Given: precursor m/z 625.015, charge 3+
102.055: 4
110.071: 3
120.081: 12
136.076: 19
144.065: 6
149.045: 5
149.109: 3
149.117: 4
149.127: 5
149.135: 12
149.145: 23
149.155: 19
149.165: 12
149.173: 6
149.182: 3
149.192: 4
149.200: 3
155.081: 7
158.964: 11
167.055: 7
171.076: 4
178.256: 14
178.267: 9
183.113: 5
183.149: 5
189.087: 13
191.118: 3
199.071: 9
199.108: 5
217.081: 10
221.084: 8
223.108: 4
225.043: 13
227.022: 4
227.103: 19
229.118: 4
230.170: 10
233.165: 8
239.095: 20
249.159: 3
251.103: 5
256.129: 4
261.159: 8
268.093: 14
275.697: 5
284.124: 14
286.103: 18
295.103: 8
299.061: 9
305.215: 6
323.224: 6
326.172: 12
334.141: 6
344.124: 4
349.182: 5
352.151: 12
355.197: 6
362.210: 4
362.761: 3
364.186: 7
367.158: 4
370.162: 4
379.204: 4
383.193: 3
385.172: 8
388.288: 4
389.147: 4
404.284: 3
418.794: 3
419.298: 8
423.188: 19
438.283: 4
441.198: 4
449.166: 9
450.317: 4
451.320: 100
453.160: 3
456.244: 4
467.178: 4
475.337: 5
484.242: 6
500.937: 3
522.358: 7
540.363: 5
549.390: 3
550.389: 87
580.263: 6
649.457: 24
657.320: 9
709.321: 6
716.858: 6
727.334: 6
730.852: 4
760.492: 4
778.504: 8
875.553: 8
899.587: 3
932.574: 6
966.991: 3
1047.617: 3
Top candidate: DTSYLFITGPEVVK[TMTpro]
Match confidence: very strong, 99%
Also possible: none
Elemental formula: C81[13C]7H138N16[15N]2O26 | Explained intensity: 49% | Bonds covered: 10 of 13 | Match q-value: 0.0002 | Source protein: Propionyl-CoA carboxylase beta chain, mitochondrial (Pccb, Q99MN9) | Residues: 221-234 | Protein's organism: Mus musculus | Measured neutral mass: 1872.023 Da | Order not fixed by the main ion series: D1-T2, S3-Y4, I7-T8
Ions assigned: 102.055: imm. E; 120.081: imm. F; 136.076: imm. Y; 189.087: a(2)+; 199.071: b(2)-H2O+; 217.081: b(2)+; 256.129: int(TGP); 275.697: y(2)++; 284.124: int(GPE); 286.103: b(3)-H2O+; 305.215: intact tag; 326.172: int(PEV); 334.141: int(TSY-H2O); 352.151: int(TSY); 362.210: int(FIT); 364.186: int(SYL); 383.193: int(GPEV); 385.172: int(TGPE); 438.283: y(5)++; 449.166: b(4)-H2O+; 451.320: y(1)+; 467.178: b(4)+; 550.389: y(2)+; 580.263: b(5)+; 649.457: y(3)+; 709.321: b(6)-H2O+; 727.334: b(6)+; 760.492: y(4)-H2O+; 778.504: y(4)+; 875.553: y(5)+; 932.574: y(6)+

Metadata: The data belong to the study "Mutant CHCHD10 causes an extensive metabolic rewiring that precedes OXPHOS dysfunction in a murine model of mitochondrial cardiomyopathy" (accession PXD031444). The analysed material came from Mus musculus. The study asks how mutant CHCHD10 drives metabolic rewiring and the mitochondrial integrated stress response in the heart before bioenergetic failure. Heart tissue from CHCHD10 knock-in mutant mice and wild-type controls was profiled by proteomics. The sample: material: heart. Proteolysis was carried out with trypsin. Instrument: Orbitrap Fusion Lumos; fragmentation: HCD.